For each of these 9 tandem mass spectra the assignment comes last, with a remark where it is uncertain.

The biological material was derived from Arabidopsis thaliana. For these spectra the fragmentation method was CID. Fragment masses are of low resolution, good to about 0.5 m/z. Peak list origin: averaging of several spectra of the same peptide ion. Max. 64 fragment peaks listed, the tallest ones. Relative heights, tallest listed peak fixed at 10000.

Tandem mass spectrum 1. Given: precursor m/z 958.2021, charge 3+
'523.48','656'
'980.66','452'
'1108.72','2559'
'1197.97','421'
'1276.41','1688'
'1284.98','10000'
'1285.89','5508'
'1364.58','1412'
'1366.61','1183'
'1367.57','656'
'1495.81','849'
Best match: (itraq8)-AFLTLEELRPLPEETNTYK(itraq8), probability 0.60; alternatively something unlisted, probability 0.40
Interpreted peaks:
mz,ion
523.48,b2
1108.72,b7
1495.81,y10

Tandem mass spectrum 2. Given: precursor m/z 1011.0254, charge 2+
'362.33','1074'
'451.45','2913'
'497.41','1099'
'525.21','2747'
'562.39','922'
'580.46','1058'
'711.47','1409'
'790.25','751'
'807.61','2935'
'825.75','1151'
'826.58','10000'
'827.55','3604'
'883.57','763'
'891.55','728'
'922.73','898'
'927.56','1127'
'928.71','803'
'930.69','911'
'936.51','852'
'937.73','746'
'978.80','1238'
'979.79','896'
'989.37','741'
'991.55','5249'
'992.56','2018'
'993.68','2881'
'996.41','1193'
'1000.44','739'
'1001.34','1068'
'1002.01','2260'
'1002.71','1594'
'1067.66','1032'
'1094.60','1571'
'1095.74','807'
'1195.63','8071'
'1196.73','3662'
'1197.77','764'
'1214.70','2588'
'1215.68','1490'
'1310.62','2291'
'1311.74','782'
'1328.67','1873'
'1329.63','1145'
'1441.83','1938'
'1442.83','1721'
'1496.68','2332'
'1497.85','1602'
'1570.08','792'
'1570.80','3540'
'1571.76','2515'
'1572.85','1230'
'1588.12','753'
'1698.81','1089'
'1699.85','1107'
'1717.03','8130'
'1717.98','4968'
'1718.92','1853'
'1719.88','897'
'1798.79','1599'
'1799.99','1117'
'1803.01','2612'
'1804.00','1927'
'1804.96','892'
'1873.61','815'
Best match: (itraq8)-GYWDTSAENIEK(itraq8), probability 0.99
Interpreted peaks:
mz,ion
362.33,b1
451.45,y1
497.41,a2
525.21,b2
562.39,y2-H2O
580.46,y2
711.47,b3
807.61,y4
826.58,b4
827.55,b4+i
927.56,b5
928.71,b5+i
936.51,y5
989.37,y6-H2O
996.41,b6-H2O
1002.01,p-H2O(2+)
1067.66,b7-H2O
1094.60,y7
1095.74,y7+i
1195.63,y8
1196.73,y8+i
1214.70,b8
1215.68,b8+i
1310.62,y9 or b9-H2O
1328.67,b9
1329.63,b9+i
1441.83,b10
1442.83,b10+i
1496.68,y10
1497.85,y10+i
1570.80,b11
1571.76,b11+i

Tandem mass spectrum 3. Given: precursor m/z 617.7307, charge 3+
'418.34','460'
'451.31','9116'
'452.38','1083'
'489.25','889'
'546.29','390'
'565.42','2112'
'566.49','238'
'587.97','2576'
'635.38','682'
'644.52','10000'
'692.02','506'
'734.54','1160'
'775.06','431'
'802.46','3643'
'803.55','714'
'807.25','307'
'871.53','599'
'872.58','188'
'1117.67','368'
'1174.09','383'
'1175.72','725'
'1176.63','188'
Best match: (itraq8)-LASLISLDGILK(itraq8), probability 0.90
Interpreted peaks:
mz,ion
418.34,b1
451.31,y1
452.38,y1+i
489.25,b2
546.29,y2-H2O
587.97,b9(2+)
635.38,b10-H2O(2+)
644.52,b10(2+)
692.02,b11-H2O(2+)
734.54,y4
802.46,b5
803.55,b5+i
871.53,b6-H2O
872.58,b6-H2O+i
1117.67,b8

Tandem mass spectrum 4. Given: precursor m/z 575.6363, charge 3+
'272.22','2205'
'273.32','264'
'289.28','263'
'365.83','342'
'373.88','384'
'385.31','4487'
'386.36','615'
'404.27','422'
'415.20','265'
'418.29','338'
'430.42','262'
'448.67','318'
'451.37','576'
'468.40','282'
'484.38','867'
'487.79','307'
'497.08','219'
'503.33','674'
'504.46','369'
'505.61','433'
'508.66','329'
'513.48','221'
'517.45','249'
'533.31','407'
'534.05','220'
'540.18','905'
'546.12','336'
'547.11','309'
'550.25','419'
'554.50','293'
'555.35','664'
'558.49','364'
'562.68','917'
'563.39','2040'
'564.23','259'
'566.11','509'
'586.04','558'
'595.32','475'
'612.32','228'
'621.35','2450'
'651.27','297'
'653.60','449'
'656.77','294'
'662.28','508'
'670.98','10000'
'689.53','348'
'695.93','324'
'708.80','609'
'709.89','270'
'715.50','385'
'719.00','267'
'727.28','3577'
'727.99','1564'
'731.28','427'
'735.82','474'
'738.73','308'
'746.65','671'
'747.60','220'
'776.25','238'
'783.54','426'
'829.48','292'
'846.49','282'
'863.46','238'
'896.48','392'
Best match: (itraq8)-YGEEINC(cam)AVIPR, probability 0.99
Interpreted peaks:
mz,ion
272.22,y2
385.31,y3
386.36,y3+i
468.40,b1
484.38,y4
555.35,y5
621.35,b8(2+)
670.98,b9(2+)
715.50,y6
727.28,b10(2+)
829.48,y7
896.48,b5

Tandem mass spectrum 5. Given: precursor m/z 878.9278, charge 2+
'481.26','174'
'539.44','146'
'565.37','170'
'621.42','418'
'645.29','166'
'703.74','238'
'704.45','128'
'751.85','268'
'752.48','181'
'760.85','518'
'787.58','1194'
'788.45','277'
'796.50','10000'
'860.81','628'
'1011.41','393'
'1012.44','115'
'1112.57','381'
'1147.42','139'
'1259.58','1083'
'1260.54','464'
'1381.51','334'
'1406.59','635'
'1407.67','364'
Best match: (itraq8)-AYADGTQTFFNAF, probability 0.90
Interpreted peaks:
mz,ion
645.29,y5
1011.41,b7
1012.44,b7+i
1112.57,b8
1147.42,y10
1259.58,b9
1260.54,b9+i
1381.51,y12
1406.59,b10
1407.67,b10+i

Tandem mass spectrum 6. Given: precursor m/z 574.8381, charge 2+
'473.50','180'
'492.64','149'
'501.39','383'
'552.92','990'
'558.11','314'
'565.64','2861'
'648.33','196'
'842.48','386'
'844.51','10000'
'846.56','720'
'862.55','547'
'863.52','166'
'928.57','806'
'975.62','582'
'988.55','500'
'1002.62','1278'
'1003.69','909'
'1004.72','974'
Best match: (itraq8)-GNTANVIR, probability 0.60; alternatively something unlisted, probability 0.40
Interpreted peaks:
mz,ion
501.39,y4
565.64,p-H2O(2+)
648.33,b4
844.51,b6-NH3

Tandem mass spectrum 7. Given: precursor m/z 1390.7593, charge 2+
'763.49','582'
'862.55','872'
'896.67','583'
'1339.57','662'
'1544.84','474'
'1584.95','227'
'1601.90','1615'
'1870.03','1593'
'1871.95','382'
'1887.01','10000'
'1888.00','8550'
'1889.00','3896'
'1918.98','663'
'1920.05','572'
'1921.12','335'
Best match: (itraq8)-SILYIPGMGPLNNEDVTNPK(itraq8), probability 0.90
Interpreted peaks:
mz,ion
862.55,y5
1544.84,y11
1584.95,y12-NH3
1601.90,y12
1870.03,y15-NH3
1887.01,y15
1888.00,y15+i
1918.98,b15
1920.05,b15+i

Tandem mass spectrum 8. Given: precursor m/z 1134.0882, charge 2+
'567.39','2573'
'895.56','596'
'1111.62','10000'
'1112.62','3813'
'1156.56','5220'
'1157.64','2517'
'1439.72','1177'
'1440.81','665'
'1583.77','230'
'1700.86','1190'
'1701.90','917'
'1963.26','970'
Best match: (itraq8)-FDVEVFDPADDYVK(itraq8), probability 0.60; alternatively something unlisted, probability 0.40
Interpreted peaks:
mz,ion
567.39,b2
1111.62,y7
1112.62,y7+i
1156.56,b7
1157.64,b7+i
1439.72,b10
1440.81,b10+i
1583.77,y11-H2O
1700.86,y12
1701.90,y12+i

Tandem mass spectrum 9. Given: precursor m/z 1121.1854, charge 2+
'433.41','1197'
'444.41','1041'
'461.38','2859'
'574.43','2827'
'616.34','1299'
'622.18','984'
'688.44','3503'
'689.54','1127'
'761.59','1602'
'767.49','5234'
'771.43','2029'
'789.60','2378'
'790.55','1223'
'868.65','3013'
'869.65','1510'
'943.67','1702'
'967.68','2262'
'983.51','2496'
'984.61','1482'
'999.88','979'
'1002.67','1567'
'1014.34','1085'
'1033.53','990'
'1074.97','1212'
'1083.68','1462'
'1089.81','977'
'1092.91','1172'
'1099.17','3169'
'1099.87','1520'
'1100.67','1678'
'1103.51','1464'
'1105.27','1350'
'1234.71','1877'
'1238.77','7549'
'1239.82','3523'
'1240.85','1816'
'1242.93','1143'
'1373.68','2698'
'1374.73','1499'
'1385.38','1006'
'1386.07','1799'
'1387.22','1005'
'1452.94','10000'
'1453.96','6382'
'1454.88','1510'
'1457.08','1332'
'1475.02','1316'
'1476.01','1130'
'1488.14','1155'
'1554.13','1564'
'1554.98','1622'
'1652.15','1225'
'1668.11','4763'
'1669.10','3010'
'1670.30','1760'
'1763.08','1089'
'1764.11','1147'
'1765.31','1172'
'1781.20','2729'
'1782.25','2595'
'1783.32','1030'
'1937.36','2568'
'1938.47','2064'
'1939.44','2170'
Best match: (itraq8)-GVINTPLQFVTPLVILGR, probability 0.90
Interpreted peaks:
mz,ion
433.41,a2
461.38,b2
574.43,b3
622.18,y11(2+)
688.44,b4
689.54,b4+i
761.59,a5
767.49,y7
771.43,b5-H2O
789.60,b5
790.55,b5+i
868.65,y8
869.65,y8+i
967.68,y9
1242.93,y11
1452.94,y13
1453.96,y13+i
1475.02,b11
1476.01,b11+i
1554.13,y14
1554.98,b12-NH3
1668.11,y15
1669.10,y15+i
1763.08,y16-H2O
1781.20,y16
1782.25,y16+i